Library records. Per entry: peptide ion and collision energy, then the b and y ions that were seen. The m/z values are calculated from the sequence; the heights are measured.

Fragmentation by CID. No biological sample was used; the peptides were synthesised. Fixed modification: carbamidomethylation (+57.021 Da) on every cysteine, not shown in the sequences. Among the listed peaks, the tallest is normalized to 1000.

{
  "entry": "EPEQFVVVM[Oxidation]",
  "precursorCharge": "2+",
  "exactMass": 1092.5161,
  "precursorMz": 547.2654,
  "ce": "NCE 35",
  "mz_values": [265.12,928.48,829.41,730.34,364.19,166.05,463.26,631.27,610.33,738.39,484.20,356.15,867.43,227.10],
  "intensity_values": [1000,807,572,492,430,330,162,89,52,30,25,13,11,9],
  "label": ["y_2","b_8","b_7","b_6","y_3","y_1","y_4","b_5","y_5","y_6","b_4","b_3","y_7","b_2"]
}

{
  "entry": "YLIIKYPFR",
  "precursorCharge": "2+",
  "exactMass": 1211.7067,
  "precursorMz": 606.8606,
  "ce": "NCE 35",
  "mz_values": [582.30,710.40,823.48,468.79,277.15,390.24,936.57,419.24,794.48,503.32,355.70,525.33,412.24,631.42,1038.60,175.12,322.19,891.53,1049.65,446.27,397.74],
  "intensity_values": [1000,908,791,574,535,448,338,250,109,103,102,99,49,32,26,11,7,4,4,1,1],
  "label": ["y_4","y_5","y_6","y_7^2+","b_2","b_3","y_7","y_3","b_6","b_4","y_5^2+","y_8^2+","y_6^2+","b_5","b_8","y_1","y_2","b_7","y_8","b_7^2+","b_6^2+"]
}

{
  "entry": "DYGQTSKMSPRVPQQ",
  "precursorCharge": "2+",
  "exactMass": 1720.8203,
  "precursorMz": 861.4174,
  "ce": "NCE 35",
  "mz_values": [803.90,811.44,724.35,724.41,942.48,788.38,722.37,1157.61,911.39,1070.58,1350.65,998.42,1258.66,372.19,780.35,565.23,652.26,1251.58,627.36,471.26,629.83,548.24,675.83,579.31,279.10,464.18,626.29,336.12,535.79,1575.76,1095.48,1443.74,456.20,406.22,1447.70,275.14,1386.72],
  "intensity_values": [1000,628,564,564,541,267,225,221,181,179,170,151,138,121,76,57,44,37,35,32,29,28,28,27,21,20,18,17,17,10,10,8,6,6,5,4,4],
  "label": ["y_14^2+","y_7","b_13^2+","y_6","y_8","b_14^2+","y_13^2+","y_10","b_8","y_9","b_12","b_9","y_11","y_3","b_7","b_5","b_6","b_11","y_5","y_4","y_11^2+","b_10^2+","b_12^2+","y_10^2+","b_2","b_4","b_11^2+","b_3","y_9^2+","b_14","b_10","y_13","b_8^2+","y_7^2+","b_13","y_2","y_12"]
}

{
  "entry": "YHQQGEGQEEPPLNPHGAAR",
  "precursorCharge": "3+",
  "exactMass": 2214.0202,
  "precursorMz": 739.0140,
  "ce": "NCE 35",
  "mz_values": [515.28,1186.48,1029.56,608.33,957.96,722.37,301.13,932.51,1057.43,642.27,557.25,1020.96,928.39,921.41,374.21,708.35,593.74,466.76,429.19,690.79,835.45,304.67,801.39,529.22,1158.60,511.27,644.33,743.31,1283.53,800.33,256.14,317.19,464.70,361.69,1287.64,985.44,372.16,852.88,215.10,246.16,1601.77,400.67,418.23,1472.72,1493.67],
  "intensity_values": [1000,528,385,348,254,251,178,135,101,78,60,60,58,56,55,52,49,45,44,44,42,41,38,37,36,34,28,26,24,24,22,19,18,14,14,8,8,7,6,5,4,3,3,2,1],
  "label": ["y_10^2+","b_10","y_10","y_6","y_18^2+","y_7","b_2","y_9","b_9","b_11^2+","b_4","b_19^2+","b_8","b_16^2+","y_4","y_13^2+","b_10^2+","y_9^2+","b_3","b_12^2+","y_8","y_6^2+","y_15^2+","b_9^2+","y_11","y_5","y_12^2+","b_6","b_11","b_7","y_5^2+","y_3","b_8^2+","y_7^2+","y_12","b_18^2+","b_6^2+","b_15^2+","b_3^2+","y_2","y_15","b_7^2+","y_8^2+","y_14","b_13"]
}

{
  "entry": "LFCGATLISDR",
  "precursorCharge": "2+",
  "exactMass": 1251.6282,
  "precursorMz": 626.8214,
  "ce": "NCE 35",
  "mz_values": [496.75,992.48,832.45,377.18,704.39,490.26,421.19,603.35,876.46,570.28,261.16,763.38,549.25,775.43,650.30,290.15,478.21,963.50,1078.52,1139.55,302.18,388.22,175.12,352.70],
  "intensity_values": [1000,792,707,455,441,380,255,247,199,193,152,148,147,122,61,51,34,32,20,14,6,5,3,1],
  "label": ["y_9^2+","y_9","y_8","y_3","y_6","y_4","b_3","y_5","b_8","y_10^2+","b_2","b_7","b_5","y_7","b_6","y_2","b_4","b_9","b_10","y_10","y_5^2+","y_7^2+","y_1","y_6^2+"]
}

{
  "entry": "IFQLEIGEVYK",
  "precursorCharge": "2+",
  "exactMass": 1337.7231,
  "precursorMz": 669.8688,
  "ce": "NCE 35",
  "mz_values": [595.31,950.52,837.44,1078.58,708.39,744.43,539.79,389.22,631.34,538.29,801.45,613.33,1029.56,1192.62,502.30,261.16,409.24,310.18,930.49,1225.65,419.22,475.76],
  "intensity_values": [1000,869,759,729,615,559,503,445,413,357,300,275,242,232,225,189,157,156,141,53,9,6],
  "label": ["y_5","y_8","y_7","y_9","y_6","b_6","y_9^2+","b_3","b_5","y_4","b_7","y_10^2+","b_9","b_10","b_4","b_2","y_3","y_2","b_8","y_10","y_7^2+","y_8^2+"]
}